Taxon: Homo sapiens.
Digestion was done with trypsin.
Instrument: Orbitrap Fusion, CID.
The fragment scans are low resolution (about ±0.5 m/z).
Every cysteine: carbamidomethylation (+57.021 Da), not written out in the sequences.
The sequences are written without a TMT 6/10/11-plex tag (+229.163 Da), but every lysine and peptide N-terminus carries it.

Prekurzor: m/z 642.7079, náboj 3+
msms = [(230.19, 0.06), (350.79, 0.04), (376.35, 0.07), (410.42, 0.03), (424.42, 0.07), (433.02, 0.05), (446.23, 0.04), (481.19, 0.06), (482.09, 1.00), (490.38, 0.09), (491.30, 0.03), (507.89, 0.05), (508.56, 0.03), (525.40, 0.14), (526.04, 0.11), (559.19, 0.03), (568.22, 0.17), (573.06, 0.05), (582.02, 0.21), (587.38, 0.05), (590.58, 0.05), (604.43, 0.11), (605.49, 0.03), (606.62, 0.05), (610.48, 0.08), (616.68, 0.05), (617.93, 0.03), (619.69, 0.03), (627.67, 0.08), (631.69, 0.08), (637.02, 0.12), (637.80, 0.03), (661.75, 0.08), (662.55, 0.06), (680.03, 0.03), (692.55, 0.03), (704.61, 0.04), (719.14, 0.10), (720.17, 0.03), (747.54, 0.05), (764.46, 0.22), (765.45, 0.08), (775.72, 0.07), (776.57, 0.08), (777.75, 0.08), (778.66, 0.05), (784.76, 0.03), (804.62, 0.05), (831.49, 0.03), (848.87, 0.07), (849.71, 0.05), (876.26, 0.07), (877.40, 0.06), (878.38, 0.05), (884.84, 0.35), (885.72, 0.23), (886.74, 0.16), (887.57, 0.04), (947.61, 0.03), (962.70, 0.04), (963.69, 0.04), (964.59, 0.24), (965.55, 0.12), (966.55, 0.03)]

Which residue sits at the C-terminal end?
K (lysine).

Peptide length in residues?
The peptide is 10 residues long.

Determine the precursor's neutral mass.
1925.102 Da, from (m/z − 1.00728) × 3.

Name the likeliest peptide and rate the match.
KLFDSICNNK, near certain, 99%

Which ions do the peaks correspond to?
376.35 y1, 490.38 y2, 604.43 y3, 764.46 y4, 964.59 y6, 962.70 b4, 482.09 b4++, 525.40 b5++, 582.02 b6++, 719.14 b8++, 637.02 prec-H2O+++, 491.30 y2 isotope, 605.49 y3 isotope, 765.45 y4 isotope, 965.55 y6 isotope

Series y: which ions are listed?
y1, y2, y3, y4 and y6.

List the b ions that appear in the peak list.
b4, b5, b6 and b8.

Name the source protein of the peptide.
Guanine nucleotide-binding protein G(i) subunit alpha-3 (GNAI3, P08754), residues 248 to 257 (not unique: other genes encoding it, 3).